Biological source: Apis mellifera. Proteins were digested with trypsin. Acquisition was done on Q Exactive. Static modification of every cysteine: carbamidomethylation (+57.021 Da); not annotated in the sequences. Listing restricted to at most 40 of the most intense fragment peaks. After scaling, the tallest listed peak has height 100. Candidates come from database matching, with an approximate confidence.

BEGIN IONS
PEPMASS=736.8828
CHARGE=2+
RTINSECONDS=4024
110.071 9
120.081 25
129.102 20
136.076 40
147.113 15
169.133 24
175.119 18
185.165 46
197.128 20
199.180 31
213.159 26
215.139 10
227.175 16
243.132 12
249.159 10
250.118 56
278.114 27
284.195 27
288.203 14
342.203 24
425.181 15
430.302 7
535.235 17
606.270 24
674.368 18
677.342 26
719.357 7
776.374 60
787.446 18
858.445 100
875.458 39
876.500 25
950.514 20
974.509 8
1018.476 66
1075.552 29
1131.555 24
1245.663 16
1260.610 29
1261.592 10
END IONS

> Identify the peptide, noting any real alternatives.
- VIEICPWSAELR (99%)

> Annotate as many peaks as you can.
y_1: 175.12
a_2: 185.17
b_2: 213.16
y_2: 288.20
b_3: 342.20
y_7: 858.45
y_8: 1018.48
y_9: 1131.56
y_10: 1260.61
Probably mixed in: ILGLTVVGIAGSDEK, 2+, precursor 736.42. Ions: y_1 147.11, b_2 227.18, b_3 284.20, y_5 535.24, y_6 606.27, y_7 719.36, y_8 776.37, y_10 974.51, y_13 1245.66